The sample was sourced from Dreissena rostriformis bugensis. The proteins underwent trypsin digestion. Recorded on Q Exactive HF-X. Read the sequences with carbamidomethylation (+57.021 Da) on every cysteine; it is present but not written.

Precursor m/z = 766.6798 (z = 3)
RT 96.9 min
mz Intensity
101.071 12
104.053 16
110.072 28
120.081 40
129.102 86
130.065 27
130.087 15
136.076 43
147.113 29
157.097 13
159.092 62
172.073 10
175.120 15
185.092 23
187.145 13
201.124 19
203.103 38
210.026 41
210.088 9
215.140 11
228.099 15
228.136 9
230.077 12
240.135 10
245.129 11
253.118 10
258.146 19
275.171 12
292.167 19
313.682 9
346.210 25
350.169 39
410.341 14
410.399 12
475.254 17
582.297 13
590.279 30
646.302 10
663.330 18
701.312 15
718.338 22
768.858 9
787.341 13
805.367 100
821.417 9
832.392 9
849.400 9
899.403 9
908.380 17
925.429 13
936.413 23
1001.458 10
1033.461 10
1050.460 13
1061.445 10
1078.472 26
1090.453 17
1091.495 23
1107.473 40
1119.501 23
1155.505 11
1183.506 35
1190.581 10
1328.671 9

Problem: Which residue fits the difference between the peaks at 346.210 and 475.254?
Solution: The match is glutamate (E): gap 129.044, residue mass 129.043.

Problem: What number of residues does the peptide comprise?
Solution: Length: 19 residues.

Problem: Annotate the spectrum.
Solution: 147.11 [y1], 275.17 [y2], 346.21 [y3], 475.25 [y4], 590.28 [y5], 718.34 [y6], 805.37 [y7], 936.41 [y8], 1050.46 [y9], 1107.47 [y10], 292.17 [b2], 663.33 [b5], 849.40 [b6], 1078.47 [b8], 129.10 [y1-H2O], 130.09 [y1-NH3], 258.15 [y2-NH3], 701.31 [y6-NH3], 1090.45 [y10-NH3], 646.30 [b5-NH3], 832.39 [b6-NH3], 1061.45 [b8-NH3], 172.07 [internal GN], 230.08 [internal ND], 101.07 [imm. Q], 104.05 [imm. M], 136.08 [imm. Y], 159.09 [imm. W]

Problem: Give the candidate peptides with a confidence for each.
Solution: YKWNAWNDLGNMSQDEAQK
Estimated confidence: 99%
Runners-up: none close

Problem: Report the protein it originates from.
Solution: ACB domain-containing protein (DPMN_176864, A0A9D4IK08, Dreissena polymorpha), residues 86 to 104; the same sequence is also encoded elsewhere (other genes: 1).

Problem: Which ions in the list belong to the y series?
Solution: y1, y2, y3, y4, y5, y6, y7, y8, y9 and y10.

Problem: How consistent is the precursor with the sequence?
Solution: Error +0.2 ppm vs. calculated m/z 766.6797.